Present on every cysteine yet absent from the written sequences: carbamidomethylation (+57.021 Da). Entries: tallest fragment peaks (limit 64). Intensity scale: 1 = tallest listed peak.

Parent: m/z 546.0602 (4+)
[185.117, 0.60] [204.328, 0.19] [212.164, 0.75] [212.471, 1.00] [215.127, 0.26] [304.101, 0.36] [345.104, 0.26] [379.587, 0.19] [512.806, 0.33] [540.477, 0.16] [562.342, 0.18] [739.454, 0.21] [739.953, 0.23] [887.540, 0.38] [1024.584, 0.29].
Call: FNDDVLLQIVHFLLNRPK
Estimated confidence: 60%
Other candidates: none close
Neutral mass: 2180.212 Da
What each peak is: 887.540 [y7], 512.806 [y8²⁺], 562.342 [y9²⁺], 739.454 [y12²⁺], 345.104 [int NDD], 739.953 [y12²⁺+i]

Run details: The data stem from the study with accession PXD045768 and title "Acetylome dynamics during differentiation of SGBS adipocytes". The specimen is from Homo sapiens. The sample: strain: SGBS; material: differentiating adipocytes (cells); treatment: adipogenic differentiation; extract: acetyl-lysine immunoaffinity enriched peptides. Enzymatic digestion was performed using trypsin. The instrument used was Q Exactive HF.